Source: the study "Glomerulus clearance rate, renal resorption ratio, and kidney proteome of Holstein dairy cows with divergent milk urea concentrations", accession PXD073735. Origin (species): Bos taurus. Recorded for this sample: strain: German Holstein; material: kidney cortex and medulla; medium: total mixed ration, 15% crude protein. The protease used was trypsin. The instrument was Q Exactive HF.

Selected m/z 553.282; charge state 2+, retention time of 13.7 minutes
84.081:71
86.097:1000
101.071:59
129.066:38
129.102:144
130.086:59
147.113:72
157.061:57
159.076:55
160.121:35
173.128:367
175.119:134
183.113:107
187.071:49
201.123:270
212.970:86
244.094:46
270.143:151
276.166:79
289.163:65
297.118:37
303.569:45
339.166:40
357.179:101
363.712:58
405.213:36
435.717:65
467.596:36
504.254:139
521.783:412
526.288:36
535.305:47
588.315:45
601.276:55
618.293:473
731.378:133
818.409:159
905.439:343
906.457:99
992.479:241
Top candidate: ISSSINSQNR [0.99]
Theoretical neutral mass: 1104.5523 Da
Share of listed intensity explained: 68%
Bonds covered: 8 of 9
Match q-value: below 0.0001
Observed mass: 1104.549 Da
Residues whose order the peaks leave open: S7-Q8
Ions assigned:
| m/z | ion |
|---|---|
| 86.097 | imm L/I |
| 101.071 | imm Q |
| 173.128 | a2 |
| 175.119 | y1 |
| 183.113 | b2-H2O |
| 201.123 | b2 |
| 270.143 | b3-H2O |
| 289.163 | y2 |
| 357.179 | b4-H2O |
| 504.254 | y4 |
| 601.276 | y5-NH3 |
| 618.293 | y5 |
| 731.378 | y6 |
| 818.409 | y7 |
| 905.439 | y8 |
| 992.479 | y9 |